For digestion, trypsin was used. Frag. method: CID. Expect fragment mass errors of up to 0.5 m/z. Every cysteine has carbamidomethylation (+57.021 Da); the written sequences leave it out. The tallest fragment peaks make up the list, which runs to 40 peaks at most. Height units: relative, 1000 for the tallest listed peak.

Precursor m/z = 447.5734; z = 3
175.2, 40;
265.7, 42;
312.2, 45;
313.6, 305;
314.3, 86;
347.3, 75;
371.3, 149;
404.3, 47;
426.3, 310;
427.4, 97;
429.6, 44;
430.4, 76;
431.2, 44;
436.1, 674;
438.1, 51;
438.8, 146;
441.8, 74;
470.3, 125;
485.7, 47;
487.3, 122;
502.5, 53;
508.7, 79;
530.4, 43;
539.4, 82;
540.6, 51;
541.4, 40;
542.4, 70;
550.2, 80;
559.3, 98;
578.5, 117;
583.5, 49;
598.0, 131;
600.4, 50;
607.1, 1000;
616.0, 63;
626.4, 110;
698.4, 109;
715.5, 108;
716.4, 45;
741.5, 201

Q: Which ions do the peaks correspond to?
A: {"175.2": "y1", "312.2": "y2", "313.6": "y5^2", "371.3": "y6^2", "426.3": "y3", "427.4": "y3 isotope", "470.3": "b5-NH3", "487.3": "b5", "539.4": "y4", "550.2": "y9^2", "578.5": "y10^2", "598.0": "y11-H2O^2", "600.4": "b6", "607.1": "y11^2", "626.4": "y5", "715.5": "b7", "716.4": "b7 isotope", "741.5": "y6"}

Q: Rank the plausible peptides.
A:
- KGGPFIDSLNHR | near certain, 99%

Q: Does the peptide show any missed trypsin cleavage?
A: Uncut after K1; total 1.